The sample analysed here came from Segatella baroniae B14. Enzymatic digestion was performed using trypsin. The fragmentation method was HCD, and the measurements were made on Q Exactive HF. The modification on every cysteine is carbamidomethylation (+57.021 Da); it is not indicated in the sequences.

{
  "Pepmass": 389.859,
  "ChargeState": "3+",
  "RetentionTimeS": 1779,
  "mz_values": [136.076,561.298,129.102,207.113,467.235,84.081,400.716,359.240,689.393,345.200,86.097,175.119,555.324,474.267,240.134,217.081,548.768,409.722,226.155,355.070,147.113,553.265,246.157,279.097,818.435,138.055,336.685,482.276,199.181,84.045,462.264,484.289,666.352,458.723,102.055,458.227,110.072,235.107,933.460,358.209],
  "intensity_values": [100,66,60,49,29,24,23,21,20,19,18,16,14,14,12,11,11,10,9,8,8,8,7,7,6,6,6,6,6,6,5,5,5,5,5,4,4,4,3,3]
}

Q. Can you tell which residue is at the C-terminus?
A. Arginine (R).

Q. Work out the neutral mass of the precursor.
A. Neutral mass: 1166.555 Da; formula: (m/z − 1.00728) × 3.

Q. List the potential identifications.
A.
- AYDEKSDLAR	high, 99%

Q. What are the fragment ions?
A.
mz,ion
175.119,y1
246.157,y2
359.240,y3
474.267,y4
561.298,y5
689.393,y6
345.200,y6++
818.435,y7
409.722,y7++
933.460,y8
467.235,y8++
548.768,y9++
235.107,b2
336.685,y6-NH3++
400.716,y7-H2O++
458.227,y8-H2O++
458.723,y8-NH3++
207.113,a2
279.097,internal YD
84.045,imm. E-H2O
84.081,imm. K-NH3
86.097,imm. L/I
102.055,imm. E
136.076,imm. Y

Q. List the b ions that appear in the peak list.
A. b2.